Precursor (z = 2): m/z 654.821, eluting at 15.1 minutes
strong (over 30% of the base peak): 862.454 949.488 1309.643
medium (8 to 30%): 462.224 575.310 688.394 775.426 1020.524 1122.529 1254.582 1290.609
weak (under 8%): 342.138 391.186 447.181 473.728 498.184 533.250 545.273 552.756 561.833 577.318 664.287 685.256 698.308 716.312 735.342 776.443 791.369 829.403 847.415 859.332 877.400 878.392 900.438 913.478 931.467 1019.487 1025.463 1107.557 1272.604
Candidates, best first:
* GGSSASSSLLATDR (prob. 0.99)
Mods: none | Explained intensity: 54% | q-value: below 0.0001 | Source protein: Uncharacterized protein (PDIGIT_LOCUS5968, A0A9W4UBE7) | Location: 723-736 | Species: Periconia digitata | Stretches of unproven order: G1-S3, D13-R14
Peaks accounted for: 342.138 b5-H2O+, 391.186 y3+, 447.181 b6+, 462.224 y4+, 545.273 y11-H2O++, 575.310 y5+, 688.394 y6+, 716.312 b9-H2O+, 775.426 y7+, 829.403 b10-H2O+, 847.415 b10+, 862.454 y8+, 900.438 b11-H2O+, 931.467 y9-H2O+, 949.488 y9+, 1019.487 b12+, 1020.524 y10+, 1107.557 y11+

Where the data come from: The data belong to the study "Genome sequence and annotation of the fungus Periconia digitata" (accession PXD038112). The sample material stems from Periconia digitata. Digestion protease: trypsin. Mass spectrometer: timsTOF Pro.